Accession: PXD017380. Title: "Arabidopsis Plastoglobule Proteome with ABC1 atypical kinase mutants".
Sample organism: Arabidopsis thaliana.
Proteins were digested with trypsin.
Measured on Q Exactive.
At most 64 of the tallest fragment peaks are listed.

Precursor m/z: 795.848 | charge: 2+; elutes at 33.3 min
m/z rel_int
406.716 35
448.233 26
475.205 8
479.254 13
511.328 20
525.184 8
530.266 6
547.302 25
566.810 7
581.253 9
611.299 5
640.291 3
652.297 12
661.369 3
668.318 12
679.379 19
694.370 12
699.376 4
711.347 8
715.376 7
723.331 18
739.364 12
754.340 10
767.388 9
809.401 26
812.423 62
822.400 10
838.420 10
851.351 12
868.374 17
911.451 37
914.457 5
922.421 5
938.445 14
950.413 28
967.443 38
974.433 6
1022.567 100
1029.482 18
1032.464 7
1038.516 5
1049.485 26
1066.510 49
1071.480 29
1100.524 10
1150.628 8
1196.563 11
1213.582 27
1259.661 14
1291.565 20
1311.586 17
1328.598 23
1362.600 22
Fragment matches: {"448.233": "int(PHNV)", "525.184": "y4", "547.302": "int(PHNVV)", "694.370": "int(PHNVVF)", "723.331": "y6", "851.351": "b8-NH3", "868.374": "b8", "950.413": "b9-NH3", "967.443": "b9", "974.433": "y8", "1038.516": "a10", "1049.485": "b10-NH3", "1066.510": "b10", "1071.480": "y9", "1196.563": "b11-NH3", "1213.582": "b11", "1291.565": "y11", "1311.586": "b12-NH3", "1328.598": "b12", "1362.600": "y12"}
Peptide call: NNAGYPHNVVFDED
Reliability: secure
Mods: none | Formula: C69H95N19O25 | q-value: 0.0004 | Protein's organism: Arabidopsis thaliana | Cleavage: one end was not made by the enzyme